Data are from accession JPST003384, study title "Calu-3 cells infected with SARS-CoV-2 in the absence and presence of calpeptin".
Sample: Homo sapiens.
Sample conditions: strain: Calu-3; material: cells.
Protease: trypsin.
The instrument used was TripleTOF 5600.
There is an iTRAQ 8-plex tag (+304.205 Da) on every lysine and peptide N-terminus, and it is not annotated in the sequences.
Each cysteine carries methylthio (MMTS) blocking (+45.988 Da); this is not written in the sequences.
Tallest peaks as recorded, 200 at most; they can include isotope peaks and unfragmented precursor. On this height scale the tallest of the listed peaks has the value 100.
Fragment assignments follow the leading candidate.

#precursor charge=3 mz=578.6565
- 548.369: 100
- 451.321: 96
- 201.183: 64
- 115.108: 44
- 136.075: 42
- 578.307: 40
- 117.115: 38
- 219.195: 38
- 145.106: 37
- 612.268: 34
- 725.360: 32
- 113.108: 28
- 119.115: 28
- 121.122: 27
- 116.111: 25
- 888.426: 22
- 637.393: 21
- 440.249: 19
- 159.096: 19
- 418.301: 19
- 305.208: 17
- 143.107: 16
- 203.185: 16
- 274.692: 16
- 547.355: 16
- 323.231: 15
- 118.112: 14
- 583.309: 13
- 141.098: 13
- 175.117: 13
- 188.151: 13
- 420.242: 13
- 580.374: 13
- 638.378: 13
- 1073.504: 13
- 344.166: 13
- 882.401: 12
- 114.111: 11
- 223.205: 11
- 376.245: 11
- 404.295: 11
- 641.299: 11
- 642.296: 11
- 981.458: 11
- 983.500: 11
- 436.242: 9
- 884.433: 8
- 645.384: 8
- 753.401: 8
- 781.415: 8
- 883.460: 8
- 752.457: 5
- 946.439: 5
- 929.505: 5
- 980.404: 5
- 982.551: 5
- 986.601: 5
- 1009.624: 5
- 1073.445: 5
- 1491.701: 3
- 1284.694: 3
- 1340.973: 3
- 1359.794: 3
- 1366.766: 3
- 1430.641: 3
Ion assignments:
* 451.321 = y1+
* 548.369 = y2+
* 274.692 = y2++
* 376.245 = b1+
* 612.268 = b3+
* 725.360 = b4+
* 888.426 = b5+
* 1073.504 = b7+
* 136.075 = immonium Y
* 113.108 = tag reporter
* 114.111 = tag reporter
* 115.108 = tag reporter
* 116.111 = tag reporter
* 117.115 = tag reporter
* 118.112 = tag reporter
* 119.115 = tag reporter
* 121.122 = tag reporter
Best hit: ASCLYGQLPK
Confidence: 99%
PTMs: only the fixed ones | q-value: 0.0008 | Species: Homo sapiens | Measured neutral mass: 1732.948 Da | Residues the ladder does not order: S2-C3, G6-Q7